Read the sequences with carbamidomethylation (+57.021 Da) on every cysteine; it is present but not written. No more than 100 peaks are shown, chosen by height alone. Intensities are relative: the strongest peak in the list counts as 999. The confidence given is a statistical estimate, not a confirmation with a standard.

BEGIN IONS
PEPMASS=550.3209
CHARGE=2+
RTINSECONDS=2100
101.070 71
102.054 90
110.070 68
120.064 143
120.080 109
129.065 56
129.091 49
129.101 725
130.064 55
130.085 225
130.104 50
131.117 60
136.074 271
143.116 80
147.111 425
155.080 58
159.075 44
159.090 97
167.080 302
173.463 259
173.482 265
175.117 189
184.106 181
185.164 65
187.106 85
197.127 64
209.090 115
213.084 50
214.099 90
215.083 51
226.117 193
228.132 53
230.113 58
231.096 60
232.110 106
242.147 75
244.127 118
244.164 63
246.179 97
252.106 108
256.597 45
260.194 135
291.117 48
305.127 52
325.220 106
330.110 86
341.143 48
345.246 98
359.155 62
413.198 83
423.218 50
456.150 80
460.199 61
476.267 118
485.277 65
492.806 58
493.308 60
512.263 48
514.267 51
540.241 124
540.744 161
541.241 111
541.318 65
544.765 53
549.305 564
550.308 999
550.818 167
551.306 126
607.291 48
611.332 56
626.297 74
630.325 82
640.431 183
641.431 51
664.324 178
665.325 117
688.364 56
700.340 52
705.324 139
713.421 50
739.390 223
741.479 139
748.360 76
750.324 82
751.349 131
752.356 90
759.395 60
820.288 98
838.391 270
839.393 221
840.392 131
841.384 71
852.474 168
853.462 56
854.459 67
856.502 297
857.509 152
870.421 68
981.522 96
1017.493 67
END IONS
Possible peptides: {"DKDTPVVVVK": 0.99}
Molecular formula: C49H86N12O16
Theoretical neutral mass: 1098.6285 Da
Mass error: -1.1 ppm
Share of listed intensity explained: 25%
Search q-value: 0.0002
Neutral mass: 1098.627 Da
Order taken from the database: P5-V7
Peak identities: 129.10 y1-H2O | 130.09 y1-NH3 | 130.10 y1-H2O 13C | 147.11 y1 | 226.12 b2-H2O | 244.13 b2 | 246.18 y2 | 341.14 b3-H2O | 345.25 y3 | 359.16 b3 | 413.20 internal DTPV | 460.20 b4 | 492.81 y9^2 | 493.31 y9^2 13C | 640.43 y6 | 641.43 y6 13C | 741.48 y7 | 854.46 b8 | 856.50 y8 | 857.51 y8 13C

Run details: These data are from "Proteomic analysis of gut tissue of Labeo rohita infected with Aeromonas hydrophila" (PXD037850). Taxon: Labeo rohita. The protease used was trypsin. Instrument = Orbitrap Fusion; fragmentation = HCD.